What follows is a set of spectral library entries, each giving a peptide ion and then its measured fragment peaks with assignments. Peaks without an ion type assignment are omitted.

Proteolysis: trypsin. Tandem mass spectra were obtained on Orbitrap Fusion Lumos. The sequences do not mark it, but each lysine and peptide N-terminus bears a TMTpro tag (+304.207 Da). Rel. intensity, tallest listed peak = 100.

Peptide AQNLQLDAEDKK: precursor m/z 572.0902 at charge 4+
242.1495	4	int. LQ
305.2139	11	tag ion
376.2518	29	b1+
442.3139	15	y2++
451.3196	13	y1+
499.8281	19	y3++
504.3099	41	b2+
564.3494	14	y4++
590.3572	8	a3+
599.8687	26	y5++
618.3533	100	b3+
657.3812	36	y6++
703.4428	5	a4+
713.9252	28	y7++
731.4377	20	b4+
769.4418	11	y8-NH3++
777.9527	6	y8++
859.4969	9	b5+
1158.6335	4	b8+
Est. probability: 90%

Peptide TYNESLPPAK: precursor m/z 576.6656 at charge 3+
305.2150	26	tag ion
310.2084	54	y3++
358.7350	100	y4++
406.2625	22	b1+
451.3200	60	y1+
522.3577	42	y2+
569.3256	28	b2+
619.4091	67	y3+
683.3699	16	b3+
716.4625	57	y4+
812.4116	23	b4+
881.4305	43	b5-H2O+
899.4455	46	b5+
Est. probability: 99%

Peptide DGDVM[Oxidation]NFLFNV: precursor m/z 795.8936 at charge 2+
120.0806	32	imm(F)
215.1023	8	y2-NH3+
232.1291	11	y2+
233.1646	7	int. FL-CO
234.1235	12	int. NF-CO
261.1599	7	int. FL
262.0853	16	int. M[Oxidation]N
262.1180	15	int. NF
375.2028	4	int. NFL
420.2411	8	b1+
592.2896	50	b3+
663.3649	6	a4+
691.3580	100	b4+
774.3939	7	b5-CH4SO+
838.3930	47	b5+
888.4366	14	b6-CH4SO+
952.4359	53	b6+
1035.5068	11	b7-CH4SO+
1071.5122	10	a7+
1099.5032	21	b7+
1148.5862	5	b8-CH4SO+
1212.5886	7	b8+
Est. probability: 99%

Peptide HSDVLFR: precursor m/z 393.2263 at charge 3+
110.0710	49	imm(H)
120.0804	17	imm(F)
175.1185	37	y1+
221.6398	77	b1++
256.1509	13	b2-H2O++
265.1561	18	b2++
302.1342	11	int. SDV
305.1601	37	y2-NH3+
305.2140	38	tag ion
313.6638	43	b3-H2O++
322.1868	39	y2+
322.6694	100	b3++
372.2036	12	b4++
387.2213	30	p-H2O+++
414.2773	25	a1+
418.2443	15	y3-NH3+
435.2708	69	y3+
442.2724	34	b1+
529.3024	4	b2+
534.3384	92	y4+
632.3386	6	y5-NH3+
644.3336	19	b3+
649.3652	48	y5+
718.3882	9	y6-H2O+
736.3964	73	y6+
Est. probability: 99%